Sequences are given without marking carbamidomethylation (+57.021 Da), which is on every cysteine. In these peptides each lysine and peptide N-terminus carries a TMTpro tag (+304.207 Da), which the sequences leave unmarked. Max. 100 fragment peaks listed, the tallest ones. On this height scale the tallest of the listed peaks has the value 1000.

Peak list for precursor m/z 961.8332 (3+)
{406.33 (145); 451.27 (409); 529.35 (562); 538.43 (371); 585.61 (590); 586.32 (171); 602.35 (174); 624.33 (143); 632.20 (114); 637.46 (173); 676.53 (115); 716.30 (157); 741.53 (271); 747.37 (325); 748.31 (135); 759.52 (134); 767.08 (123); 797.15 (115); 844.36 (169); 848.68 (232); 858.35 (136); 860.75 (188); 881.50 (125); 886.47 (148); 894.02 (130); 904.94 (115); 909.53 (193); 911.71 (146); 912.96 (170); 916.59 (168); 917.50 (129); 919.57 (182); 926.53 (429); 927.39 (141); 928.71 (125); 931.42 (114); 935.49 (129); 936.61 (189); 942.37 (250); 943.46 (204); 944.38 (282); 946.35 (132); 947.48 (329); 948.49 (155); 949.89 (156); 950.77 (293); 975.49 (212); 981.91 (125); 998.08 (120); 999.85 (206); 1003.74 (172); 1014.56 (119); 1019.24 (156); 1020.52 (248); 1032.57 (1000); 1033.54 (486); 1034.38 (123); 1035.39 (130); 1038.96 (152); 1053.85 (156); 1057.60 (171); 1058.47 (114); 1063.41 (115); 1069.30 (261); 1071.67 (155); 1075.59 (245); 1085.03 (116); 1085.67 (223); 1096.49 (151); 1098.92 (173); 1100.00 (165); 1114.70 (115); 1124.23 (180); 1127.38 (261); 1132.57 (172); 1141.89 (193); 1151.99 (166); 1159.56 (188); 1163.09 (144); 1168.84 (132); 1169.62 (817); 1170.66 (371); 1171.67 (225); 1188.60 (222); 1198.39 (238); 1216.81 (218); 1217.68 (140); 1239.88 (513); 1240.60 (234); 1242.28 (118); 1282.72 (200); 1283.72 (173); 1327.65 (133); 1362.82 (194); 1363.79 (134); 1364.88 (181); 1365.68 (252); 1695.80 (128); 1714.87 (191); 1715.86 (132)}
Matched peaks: 1032.57 -> y9 | 1169.62 -> y10 | 585.61 -> y10++ | 1239.88 -> y21++ | 1033.54 -> y9 13C | 926.53 -> b13++ | 1170.66 -> y10 13C | 538.43 -> b7++ | 747.37 -> b4 | 1069.30 -> y18++ | 1020.52 -> b15++ | 1075.59 -> b7 | 1198.39 -> b18++ | 848.68 -> y14++ | 1188.60 -> b8 | 975.49 -> y8 | 1282.72 -> y11 | 1141.89 -> b17++ | 1714.87 -> b12 | 602.35 -> y5 | 1283.72 -> y11 13C | 1057.60 -> b7-H2O | 844.36 -> y7 | 406.33 -> b1 | 748.31 -> b4 13C | 1715.86 -> b12 13C | 1695.80 -> y14 | 767.08 -> y13++ | 1014.56 -> y9-H2O | 1085.03 -> b16++ | 904.94 -> y15++ | 1058.47 -> b7-H2O 13C
Proposed sequence: TPEDLNTIYSYLHGMEILSNLR 99%
Theoretical neutral mass: 2882.4809 Da
Precursor error: -1.1 ppm
Matched intensity: 43%
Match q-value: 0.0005
Protein's organism: Homo sapiens
Measured neutral mass: 2882.478 Da
Order not fixed by the main ion series: P2-D4, L5-T7, S10-Y11, S19-R22

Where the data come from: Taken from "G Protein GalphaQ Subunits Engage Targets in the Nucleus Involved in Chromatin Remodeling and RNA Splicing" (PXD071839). The sample under study is from Homo sapiens. Conditions of this sample: strain: HEK293A; material: cells; extract: streptavidin pulldown of biotinylated proteins; multiplexed conditions: Galphaq(Q209L)-TurboID, Galphaq(wild type)-TurboID, TurboID-CaaX control. Proteins were proteolysed with trypsin. Fragment spectra were generated by CID and measured on Orbitrap Fusion. Fragment masses are of low resolution, good to about 0.5 m/z.